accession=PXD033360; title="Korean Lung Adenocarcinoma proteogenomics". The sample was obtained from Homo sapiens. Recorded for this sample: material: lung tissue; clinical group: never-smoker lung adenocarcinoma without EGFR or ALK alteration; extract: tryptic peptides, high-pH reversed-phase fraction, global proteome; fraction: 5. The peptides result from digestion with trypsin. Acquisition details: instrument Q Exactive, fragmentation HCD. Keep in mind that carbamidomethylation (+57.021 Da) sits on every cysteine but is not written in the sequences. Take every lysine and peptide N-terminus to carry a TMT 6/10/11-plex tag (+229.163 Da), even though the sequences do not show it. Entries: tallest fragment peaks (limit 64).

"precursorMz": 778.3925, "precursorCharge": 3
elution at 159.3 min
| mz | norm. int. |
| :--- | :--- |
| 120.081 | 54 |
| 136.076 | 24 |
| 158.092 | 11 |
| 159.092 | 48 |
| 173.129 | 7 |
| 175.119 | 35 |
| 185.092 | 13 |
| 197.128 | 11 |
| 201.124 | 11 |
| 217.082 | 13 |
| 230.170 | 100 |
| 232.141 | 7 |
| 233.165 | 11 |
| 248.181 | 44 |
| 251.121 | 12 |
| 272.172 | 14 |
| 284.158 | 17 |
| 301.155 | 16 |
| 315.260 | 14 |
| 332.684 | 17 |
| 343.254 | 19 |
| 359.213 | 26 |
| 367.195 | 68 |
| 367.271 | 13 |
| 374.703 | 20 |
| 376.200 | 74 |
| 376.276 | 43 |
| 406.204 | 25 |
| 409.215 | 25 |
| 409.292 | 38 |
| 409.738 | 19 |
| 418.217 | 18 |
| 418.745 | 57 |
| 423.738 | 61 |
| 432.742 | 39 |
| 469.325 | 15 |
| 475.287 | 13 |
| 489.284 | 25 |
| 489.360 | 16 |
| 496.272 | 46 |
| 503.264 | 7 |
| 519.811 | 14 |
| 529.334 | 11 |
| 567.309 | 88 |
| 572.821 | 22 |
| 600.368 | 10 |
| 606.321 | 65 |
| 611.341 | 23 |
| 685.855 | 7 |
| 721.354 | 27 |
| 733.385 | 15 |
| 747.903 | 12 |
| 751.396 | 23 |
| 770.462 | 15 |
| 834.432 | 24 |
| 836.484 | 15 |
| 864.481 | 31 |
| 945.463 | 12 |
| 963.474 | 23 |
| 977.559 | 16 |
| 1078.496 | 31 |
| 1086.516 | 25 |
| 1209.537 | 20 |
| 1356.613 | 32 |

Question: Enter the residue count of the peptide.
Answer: Number of residues: 19.

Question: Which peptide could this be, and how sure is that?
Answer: EHAPSIIFMDEIDSIGSSR (confidence 99%)

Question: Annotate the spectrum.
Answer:
  120.081 Imm-F
  158.092 y1-NH3
  173.129 int(SI-CO)
  175.119 y1
  185.092 int(PS)
  201.124 int(SI)
  230.170 cleaved tag
  284.158 b3++
  332.684 b4++
  359.213 b1
  367.195 b5-H2O++
  376.200 b5++
  406.204 y4
  423.738 b6-H2O++
  432.742 b6++
  489.284 b7++
  496.272 b2
  567.309 b3
  606.321 y6
  685.855 b10++
  721.354 y7
  733.385 b5-H2O
  751.396 b5
  834.432 y8
  836.484 a6
  864.481 b6
  945.463 y9-H2O
  963.474 y9
  977.559 b7
  1078.496 y10
  1209.537 y11
  1356.613 y12

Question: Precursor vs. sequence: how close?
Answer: Expected m/z 778.3930; deviation -0.7 ppm.

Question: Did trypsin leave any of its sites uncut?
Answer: Missed sites: 0.

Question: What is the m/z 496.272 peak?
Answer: The annotation at m/z 496.272 is b2, which stands for the first 2 residues (EH), charge 1+.